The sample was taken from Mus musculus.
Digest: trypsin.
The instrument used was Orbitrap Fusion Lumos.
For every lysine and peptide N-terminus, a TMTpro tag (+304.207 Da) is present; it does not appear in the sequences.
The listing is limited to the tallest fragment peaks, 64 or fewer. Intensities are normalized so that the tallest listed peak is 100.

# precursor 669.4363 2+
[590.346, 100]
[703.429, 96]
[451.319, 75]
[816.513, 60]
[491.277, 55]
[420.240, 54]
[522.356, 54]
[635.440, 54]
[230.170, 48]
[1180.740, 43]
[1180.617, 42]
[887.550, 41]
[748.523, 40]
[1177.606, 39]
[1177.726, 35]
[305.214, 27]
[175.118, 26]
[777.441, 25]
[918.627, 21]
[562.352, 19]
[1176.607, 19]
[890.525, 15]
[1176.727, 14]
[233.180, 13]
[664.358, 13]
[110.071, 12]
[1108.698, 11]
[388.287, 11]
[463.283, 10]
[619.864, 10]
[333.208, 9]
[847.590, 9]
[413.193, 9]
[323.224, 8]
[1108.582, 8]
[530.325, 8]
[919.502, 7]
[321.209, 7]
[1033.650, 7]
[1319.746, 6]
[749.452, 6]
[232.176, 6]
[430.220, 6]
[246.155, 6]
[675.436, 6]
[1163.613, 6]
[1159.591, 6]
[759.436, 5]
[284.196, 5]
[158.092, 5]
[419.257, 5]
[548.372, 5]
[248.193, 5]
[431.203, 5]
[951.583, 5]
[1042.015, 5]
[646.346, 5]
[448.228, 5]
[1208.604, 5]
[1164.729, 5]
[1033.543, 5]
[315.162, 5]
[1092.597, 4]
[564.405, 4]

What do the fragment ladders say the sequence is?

The precursor sits at m/z 669.4363 with charge 2+, so the neutral mass is 1336.858 Da.

y series, read from the C-terminus, starting from water plus a proton (19.018):
y1 451.319: +432.301 = K(+304.21)
y2 522.356: +71.037 = A
y3 635.440: +113.084 = L/I
y4 748.523: +113.083 = L/I
y5 847.590: +99.067 = V
y6 918.627: +71.037 = A
Between the last y ion and the whole peptide (MH+): 419.24 = D with the terminal +304.21

b series, read from the N-terminus, beginning at a proton (1.007):
b1 420.240: +419.233 = D with the terminal +304.21
b2 491.277: +71.037 = A
b3 590.346: +99.069 = V
b4 703.429: +113.083 = L/I
b5 816.513: +113.084 = L/I
b6 887.550: +71.037 = A
Last b ion to whole peptide (MH+, less water): 432.30 = K(+304.21)

The match is the peptide DAVILAK. Its calculated mass is 1336.858 Da. These steps cannot tell L from I.

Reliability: 0.99
Annotation: 590.35 is b3; 703.43 is b4; 451.32 is y1; 816.51 is b5; 491.28 is b2; 420.24 is b1; 522.36 is y2; 635.44 is y3; 887.55 is b6; 748.52 is y4; 305.21 is intact tag; 918.63 is y6; 562.35 is a3; 463.28 is a2; 847.59 is y5; 675.44 is a4; 284.20 is int AVI